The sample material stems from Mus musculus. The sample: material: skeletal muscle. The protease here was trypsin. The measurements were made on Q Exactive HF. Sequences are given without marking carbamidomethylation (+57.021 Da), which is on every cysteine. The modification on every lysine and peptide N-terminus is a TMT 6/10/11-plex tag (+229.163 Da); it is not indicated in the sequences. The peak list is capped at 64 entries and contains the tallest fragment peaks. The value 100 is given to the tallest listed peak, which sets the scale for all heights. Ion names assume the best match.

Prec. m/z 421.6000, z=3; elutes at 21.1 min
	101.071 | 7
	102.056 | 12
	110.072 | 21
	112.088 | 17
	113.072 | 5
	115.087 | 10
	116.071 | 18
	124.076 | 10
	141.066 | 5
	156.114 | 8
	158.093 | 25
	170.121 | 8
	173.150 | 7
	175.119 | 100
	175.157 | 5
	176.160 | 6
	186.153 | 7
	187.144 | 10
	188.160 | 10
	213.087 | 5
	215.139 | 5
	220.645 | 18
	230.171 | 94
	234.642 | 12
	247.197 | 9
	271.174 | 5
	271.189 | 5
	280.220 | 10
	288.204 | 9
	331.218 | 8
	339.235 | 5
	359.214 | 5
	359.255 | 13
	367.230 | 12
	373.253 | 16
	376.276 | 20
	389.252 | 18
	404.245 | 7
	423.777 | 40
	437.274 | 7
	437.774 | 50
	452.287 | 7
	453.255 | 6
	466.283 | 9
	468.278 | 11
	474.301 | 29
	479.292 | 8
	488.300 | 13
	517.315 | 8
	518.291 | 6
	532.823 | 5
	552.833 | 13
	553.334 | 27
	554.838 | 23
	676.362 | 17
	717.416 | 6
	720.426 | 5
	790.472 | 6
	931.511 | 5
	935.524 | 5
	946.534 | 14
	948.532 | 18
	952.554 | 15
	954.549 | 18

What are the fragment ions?
y1 +R 175.119
y2 +L 288.204
y3 +T 389.252
y4 +E 518.291
y6 +GT 676.362
b3++ +KGT 373.253
b4++ +E 437.774
b5++ +T 488.300
y1-NH3 158.093
y2-NH3 271.174
b5-H2O++ 479.292
Imm-E 102.056
Imm-R-NH3 112.088
intact tag 230.171

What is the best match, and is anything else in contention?
#1 KGTETLR 0.99